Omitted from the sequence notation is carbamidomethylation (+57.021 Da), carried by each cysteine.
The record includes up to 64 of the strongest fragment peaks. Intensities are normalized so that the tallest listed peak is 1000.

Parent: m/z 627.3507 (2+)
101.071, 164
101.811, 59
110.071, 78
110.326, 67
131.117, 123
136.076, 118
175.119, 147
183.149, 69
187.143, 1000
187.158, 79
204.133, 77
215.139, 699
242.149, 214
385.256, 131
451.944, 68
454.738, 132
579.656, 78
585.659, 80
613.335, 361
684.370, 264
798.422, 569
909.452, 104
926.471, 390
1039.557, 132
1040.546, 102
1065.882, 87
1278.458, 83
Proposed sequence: TLIQNAGGNPIR
Match probability: 99%
Mods: none
Formula: C53H92N18O17
Monoisotopic mass: 1252.6888 Da
Precursor error: -1.5 ppm
Intensity explained: 76%
Bond coverage: 7 of 11
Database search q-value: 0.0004
From protein: T-complex protein 1 subunit gamma (DASC09_051860, A0AAV5QTI2)
Order not fixed by the main ion series: T1-L2, G7-N9, P10-I11
Ions assigned: imm(Q) (101.07), y1 (175.12), a2 (187.14), b2 (215.14), IQ internal (242.15), y3 (385.26), y6 (613.34), y7 (684.37), y8 (798.42), y9-17 (909.45), y9 (926.47), y10 (1039.56)

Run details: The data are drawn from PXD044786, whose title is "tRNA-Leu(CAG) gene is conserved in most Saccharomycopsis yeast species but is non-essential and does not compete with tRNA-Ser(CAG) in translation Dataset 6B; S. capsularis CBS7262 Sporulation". Species of origin: Saccharomycopsis capsularis. Cells scraped from YM agar after 24 days at 25°C; PreOmics iST lysis and LysC/trypsin digestion, with or without iST pseudo-fractionation; nanoLC C18 with 60 or 180 min gradient; Q Exactive DDA top-12 HCD. Digestion of the proteins employed trypsin. Data were collected with HCD fragmentation on Q Exactive.